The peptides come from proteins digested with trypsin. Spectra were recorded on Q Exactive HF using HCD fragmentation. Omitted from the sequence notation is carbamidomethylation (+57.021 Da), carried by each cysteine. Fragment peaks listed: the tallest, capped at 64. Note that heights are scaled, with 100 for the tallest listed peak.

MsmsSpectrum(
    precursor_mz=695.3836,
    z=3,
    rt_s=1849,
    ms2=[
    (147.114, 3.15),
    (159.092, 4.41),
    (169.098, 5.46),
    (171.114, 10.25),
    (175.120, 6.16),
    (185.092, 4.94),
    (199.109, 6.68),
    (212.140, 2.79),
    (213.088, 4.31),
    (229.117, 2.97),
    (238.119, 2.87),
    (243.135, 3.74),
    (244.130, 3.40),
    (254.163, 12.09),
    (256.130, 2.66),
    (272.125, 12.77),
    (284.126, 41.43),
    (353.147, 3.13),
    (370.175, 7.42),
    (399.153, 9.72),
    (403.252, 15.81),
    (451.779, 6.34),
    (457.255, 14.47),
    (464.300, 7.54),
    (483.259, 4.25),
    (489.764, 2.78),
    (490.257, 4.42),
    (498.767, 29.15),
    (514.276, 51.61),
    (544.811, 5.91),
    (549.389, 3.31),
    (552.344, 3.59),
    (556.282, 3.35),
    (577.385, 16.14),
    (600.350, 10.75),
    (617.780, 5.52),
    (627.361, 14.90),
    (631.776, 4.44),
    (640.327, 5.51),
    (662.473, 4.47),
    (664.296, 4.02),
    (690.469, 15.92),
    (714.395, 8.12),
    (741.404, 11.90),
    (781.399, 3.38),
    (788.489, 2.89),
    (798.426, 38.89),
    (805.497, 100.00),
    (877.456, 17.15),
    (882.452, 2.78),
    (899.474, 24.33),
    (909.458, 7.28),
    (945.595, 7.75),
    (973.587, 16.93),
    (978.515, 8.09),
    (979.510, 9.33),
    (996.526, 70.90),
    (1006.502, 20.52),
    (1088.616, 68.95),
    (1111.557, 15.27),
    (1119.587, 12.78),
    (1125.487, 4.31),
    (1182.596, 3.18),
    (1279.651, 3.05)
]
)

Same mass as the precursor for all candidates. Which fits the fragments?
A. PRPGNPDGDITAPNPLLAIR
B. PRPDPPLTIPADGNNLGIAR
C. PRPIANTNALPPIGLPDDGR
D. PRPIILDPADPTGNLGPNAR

Candidate D, PRPIILDPADPTGNLGPNAR.

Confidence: 99%
Explained peaks:
805.497  b7
996.526  y10
1088.616  b10
514.276  y5
284.126  internal DPA
798.426  y8
498.767  y10++
899.474  y9
973.587  b9
577.385  b5
690.469  b6
403.252  b7++
1111.557  y11
627.361  y6
457.255  y4
254.163  b2
741.404  y7
171.114  internal LG
399.153  internal DPAD
979.510  y10-NH3
978.515  y10-H2O
945.595  a9
464.300  b4
370.175  internal PTGN
199.109  internal PT
451.779  b8++
175.120  y1
544.811  b10++
640.327  y13++
169.098  internal PA
185.092  internal DP-CO
662.473  a6
490.257  y10-NH3++
213.088  internal DP
483.259  internal PTGNL
552.344  internal PIILD
781.399  y8-NH3
556.282  y11++
549.389  a5
1182.596  y12
1279.651  y13
229.117  internal LD
238.119  internal PTG-H2O
882.452  y9-NH3
489.764  y10-H2O++
256.130  internal PTG